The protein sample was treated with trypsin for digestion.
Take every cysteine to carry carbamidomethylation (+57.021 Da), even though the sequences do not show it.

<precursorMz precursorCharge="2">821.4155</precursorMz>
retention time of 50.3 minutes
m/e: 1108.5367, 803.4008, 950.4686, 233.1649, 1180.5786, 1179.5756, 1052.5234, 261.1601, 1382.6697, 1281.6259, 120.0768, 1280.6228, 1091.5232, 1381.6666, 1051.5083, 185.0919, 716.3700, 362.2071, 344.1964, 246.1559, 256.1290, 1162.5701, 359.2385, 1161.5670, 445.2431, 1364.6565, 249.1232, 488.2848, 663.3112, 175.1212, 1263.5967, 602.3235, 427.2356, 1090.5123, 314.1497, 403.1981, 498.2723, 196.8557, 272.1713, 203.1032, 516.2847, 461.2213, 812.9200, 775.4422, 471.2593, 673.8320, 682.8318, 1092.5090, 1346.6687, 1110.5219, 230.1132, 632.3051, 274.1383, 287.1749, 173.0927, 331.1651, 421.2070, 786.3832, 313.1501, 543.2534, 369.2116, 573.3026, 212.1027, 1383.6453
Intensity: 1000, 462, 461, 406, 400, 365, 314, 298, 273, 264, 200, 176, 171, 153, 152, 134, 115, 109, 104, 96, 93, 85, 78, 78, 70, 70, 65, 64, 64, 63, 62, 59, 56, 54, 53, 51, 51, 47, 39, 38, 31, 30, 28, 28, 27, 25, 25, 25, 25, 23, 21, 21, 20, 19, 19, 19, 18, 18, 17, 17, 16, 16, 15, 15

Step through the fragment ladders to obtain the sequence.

For the precursor at m/z 821.4155 in charge state 2+, the neutral mass is 1640.816 Da.

y series | from C-terminus | start H2O + H+ (19.018):
y1 175.1212: +156.1034 = R
y2 246.1559: +71.0347 = A
y3 359.2385: +113.0826 = L/I
y4 488.2848: +129.0463 = E
y5 602.3235: +114.0387 = N
y6 716.3700: +114.0465 = N
y7 803.4008: +87.0308 = S
y8 950.4686: +147.0678 = F
y9 1051.5083: +101.0397 = T
y10 1108.5367: +57.0284 = G
y11 1179.5756: +71.0389 = A
y12 1280.6228: +101.0472 = T
y13 1381.6666: +101.0438 = T
Final y -> MH+: 260.16 = a gap that fits F + L/I (order open)

From a start of one proton (1.007), the b ions read from the N-terminal end:
b2 261.1601: +260.1528 = a gap that fits F + L/I (order open)
b3 362.2071: +101.0470 = T

That gives {260.1528}TTAGTFSNNELAR; these steps do not settle the rest. Each L may be isoleucine.

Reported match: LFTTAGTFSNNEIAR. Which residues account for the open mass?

260.1528: LF, 260.152 by calculation
Total: 1640.816 Da calculated, 1640.816 Da from the precursor.

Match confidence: high, 99%
Annotated peaks: internal-TA (173.0927) | y1+ (175.1212) | internal-TT-H2O (185.0919) | internal-TT (203.1032) | internal-TAG-H2O (212.1027) | internal-TAG (230.1132) | a2+ (233.1649) | y2+ (246.1559) | internal-FT (249.1232) | internal-TTA-H2O (256.1290) | b2+ (261.1601) | internal-TTA (274.1383) | b3-H2O+ (344.1964) | y3+ (359.2385) | b3+ (362.2071) | internal-FTTA (421.2070) | b4-H2O+ (445.2431) | y4-NH3+ (471.2593) | y4+ (488.2848) | b5-H2O+ (516.2847) | b6-H2O+ (573.3026) | y5+ (602.3235) | y12-NH3++ (632.3051) | y13-NH3++ (682.8318) | y6+ (716.3700) | y7-NH3+ (786.3832) | y7+ (803.4008) | y8+ (950.4686) | y9+ (1051.5083) | y10-NH3+ (1091.5232) | y10+ (1108.5367) | y11-H2O+ (1161.5670) | y11-H2O+ isotope (1162.5701) | y11+ (1179.5756) | y11+ isotope (1180.5786) | y12-NH3+ (1263.5967) | y12+ (1280.6228) | y12+ isotope (1281.6259) | y13-NH3+ (1364.6565) | y13+ (1381.6666)